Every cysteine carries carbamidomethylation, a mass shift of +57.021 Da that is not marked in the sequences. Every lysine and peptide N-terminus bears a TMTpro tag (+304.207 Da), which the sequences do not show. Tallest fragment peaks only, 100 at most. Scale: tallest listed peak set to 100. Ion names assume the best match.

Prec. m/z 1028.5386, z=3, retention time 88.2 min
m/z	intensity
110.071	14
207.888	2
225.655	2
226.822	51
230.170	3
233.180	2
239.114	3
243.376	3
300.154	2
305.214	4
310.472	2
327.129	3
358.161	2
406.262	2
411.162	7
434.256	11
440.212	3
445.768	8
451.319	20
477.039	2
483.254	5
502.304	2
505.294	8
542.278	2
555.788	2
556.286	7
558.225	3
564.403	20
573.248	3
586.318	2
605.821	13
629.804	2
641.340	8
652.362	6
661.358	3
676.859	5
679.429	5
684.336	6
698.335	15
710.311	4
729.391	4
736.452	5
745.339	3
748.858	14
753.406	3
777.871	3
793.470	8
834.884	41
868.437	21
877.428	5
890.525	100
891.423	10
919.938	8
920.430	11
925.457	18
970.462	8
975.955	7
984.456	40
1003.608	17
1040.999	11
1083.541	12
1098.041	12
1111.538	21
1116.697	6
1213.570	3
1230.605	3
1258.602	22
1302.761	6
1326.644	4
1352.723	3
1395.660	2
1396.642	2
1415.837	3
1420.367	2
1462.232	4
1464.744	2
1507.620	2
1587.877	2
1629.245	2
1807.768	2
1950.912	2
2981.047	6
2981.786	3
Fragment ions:
* 451.319 = y1
* 564.403 = y2
* 679.429 = y3
* 736.452 = y4
* 793.470 = y5
* 890.525 = y6
* 445.768 = y6^2
* 1003.608 = y7
* 502.304 = y7^2
* 1116.697 = y8
* 1302.761 = y10
* 1415.837 = y11
* 1587.877 = y13
* 434.256 = b1
* 505.294 = b2
* 652.362 = b3
* 753.406 = b4
* 868.437 = b5
* 925.457 = b6
* 1111.538 = b7
* 1258.602 = b8
* 1395.660 = b9
* 698.335 = b9^2
* 748.858 = b10^2
* 834.884 = b12^2
* 891.423 = b13^2
* 919.938 = b14^2
* 984.456 = b15^2
* 1040.999 = b16^2
* 406.262 = a1
* 1083.541 = a7
* 1230.605 = a8
* 239.114 = int(HT)
* 300.154 = int(IGE)
* 327.129 = int(PGGD)
* 411.162 = int(HTGD)
* 440.212 = int(PGGDL)
* 110.071 = imm(H)
* 305.214 = intact tag
First choice: EAFTDGWFHTGDIGEILPGGDLK
Match confidence: firm
Elemental formula: C129[13C]14H213N29[15N]4O42
Calculated mass: 3082.5897 Da
Explained intensity: 69%
Bonds covered: 21 of 22
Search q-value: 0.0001
Precursor neutral mass: 3082.594 Da

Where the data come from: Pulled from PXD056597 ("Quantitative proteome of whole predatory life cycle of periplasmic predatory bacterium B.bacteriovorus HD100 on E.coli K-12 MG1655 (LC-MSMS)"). Organism: Bdellovibrio bacteriovorus HD100. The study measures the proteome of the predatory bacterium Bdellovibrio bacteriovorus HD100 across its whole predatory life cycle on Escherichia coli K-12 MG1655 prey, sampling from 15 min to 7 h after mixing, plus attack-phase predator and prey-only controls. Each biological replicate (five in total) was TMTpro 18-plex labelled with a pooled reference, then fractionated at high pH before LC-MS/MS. Conditions of this sample: strain: HD100 and K-12 MG1655; material: cell pellet; genotype: wild type; medium: Ca/HEPES buffer. Proteolysis was carried out with trypsin. MS/MS acquired on Orbitrap Fusion Lumos.